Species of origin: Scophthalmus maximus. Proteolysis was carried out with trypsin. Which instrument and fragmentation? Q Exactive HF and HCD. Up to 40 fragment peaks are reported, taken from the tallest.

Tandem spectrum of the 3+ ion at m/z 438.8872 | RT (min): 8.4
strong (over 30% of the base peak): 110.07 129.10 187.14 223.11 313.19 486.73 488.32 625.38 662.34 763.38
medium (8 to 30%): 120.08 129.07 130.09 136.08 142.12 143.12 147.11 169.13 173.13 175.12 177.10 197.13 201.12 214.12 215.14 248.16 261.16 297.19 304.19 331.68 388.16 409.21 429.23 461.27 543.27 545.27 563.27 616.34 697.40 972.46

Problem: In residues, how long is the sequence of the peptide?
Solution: 12 amino acid residues.

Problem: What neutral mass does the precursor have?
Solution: Result 1313.640 Da; calc: (m/z − 1.00728) × 3.

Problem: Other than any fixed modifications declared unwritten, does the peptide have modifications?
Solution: Reportable modification: yes; deamidation on N5 and carbamidomethylation on C6.

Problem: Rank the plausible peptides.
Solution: AGTIN[Deamidated]C[Carbamidomethyl]HVTVNK (confident, 99%)

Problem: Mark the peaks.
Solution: imm H at 110.07, b2 at 129.07, y1-H2O at 129.10, y1-NH3 at 130.09, y1 at 147.11, y2 at 261.16, y4 at 461.27, y8++ at 486.73, y9++ at 543.27, y6 at 697.40, y8 at 972.46

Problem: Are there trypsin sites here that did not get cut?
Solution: None present.